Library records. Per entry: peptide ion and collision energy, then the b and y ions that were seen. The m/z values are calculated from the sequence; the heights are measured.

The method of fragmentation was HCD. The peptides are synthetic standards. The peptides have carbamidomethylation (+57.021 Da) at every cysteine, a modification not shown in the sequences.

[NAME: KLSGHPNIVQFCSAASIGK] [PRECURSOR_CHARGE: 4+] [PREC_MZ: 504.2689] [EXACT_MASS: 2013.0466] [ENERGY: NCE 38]
m/z, intensità, assegnazione
147.113, 0.26, y1
204.134, 0.58, y2
242.186, 0.07, b2
262.153, 0.02, b5++
317.218, 0.25, y3
367.701, 0.72, b7++
386.240, 0.03, b4
404.250, 0.33, y4
424.243, 1.00, b8++
473.777, 0.46, b9++
475.287, 0.40, y5
523.299, 0.35, b5
537.806, 0.30, b10++
546.325, 0.25, y6
611.341, 0.03, b11++
633.357, 0.56, y7
734.394, 0.14, b7
746.385, 0.02, y14++
793.387, 0.08, y8
847.478, 0.19, b8
946.547, 0.25, b9
1074.605, 0.07, b10

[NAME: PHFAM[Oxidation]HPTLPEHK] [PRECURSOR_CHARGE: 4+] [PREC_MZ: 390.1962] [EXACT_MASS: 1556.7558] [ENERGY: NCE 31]
m/z, intensità, assegnazione
142.589, 0.08, y2++
147.113, 0.32, y1
235.119, 1.00, b2
255.637, 0.32, y4++
274.489, 0.18, y7+++
284.172, 0.60, y2
312.179, 0.03, y5++
312.478, 0.06, b8+++
369.163, 0.19, b6++
411.229, 0.26, y7++
413.214, 0.28, y3
453.224, 0.15, b4
468.213, 0.39, b8++
479.759, 0.10, y8++
510.267, 0.95, y4
524.755, 0.09, b9++
553.277, 0.04, y9++
588.795, 0.05, y10++
600.260, 0.11, b5
623.351, 0.14, y5
724.399, 0.12, y6
737.319, 0.21, b6
821.452, 0.14, y7

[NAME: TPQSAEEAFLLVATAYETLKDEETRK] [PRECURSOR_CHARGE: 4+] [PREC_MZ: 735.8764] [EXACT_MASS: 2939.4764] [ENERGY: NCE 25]
m/z, intensità, assegnazione
199.108, 0.01, b2
202.634, 0.01, y3++
303.214, 0.01, y2
327.166, 0.01, b3
331.677, 0.01, y5++
404.262, 0.01, y3
414.198, 0.01, b4
453.238, 0.01, y7++
485.235, 0.01, b5
509.780, 0.01, y8++
528.602, 0.01, y13+++
533.304, 0.01, y4
552.281, 0.01, y14+++
560.304, 0.01, y9++
585.304, 0.07, y15+++
614.278, 0.01, b6
622.998, 0.09, y16+++
624.825, 0.02, y10++
660.693, 0.05, y17+++
662.347, 0.01, y5
706.357, 0.17, y11++
709.716, 0.02, y18+++
733.395, 0.01, y19+++
741.875, 0.20, y12++
743.321, 0.04, b7
776.409, 0.01, y20+++
777.374, 0.01, y6
792.399, 0.52, y13++
814.358, 0.18, b8
819.423, 0.06, y21+++
827.918, 1.00, y14++
843.102, 0.01, y22+++
872.113, 0.01, y23+++
877.452, 0.90, y15++
905.469, 0.01, y7
914.799, 0.01, y24+++
932.131, 0.01, b25+++
933.994, 0.47, y16++
961.426, 0.29, b9
990.536, 0.13, y17++
1018.553, 0.01, y8
1064.070, 0.02, y18++
1074.510, 0.27, b10
1099.589, 0.01, y19++
1119.600, 0.01, y9
1164.110, 0.01, y20++
1187.594, 0.08, b11
1286.663, 0.01, b12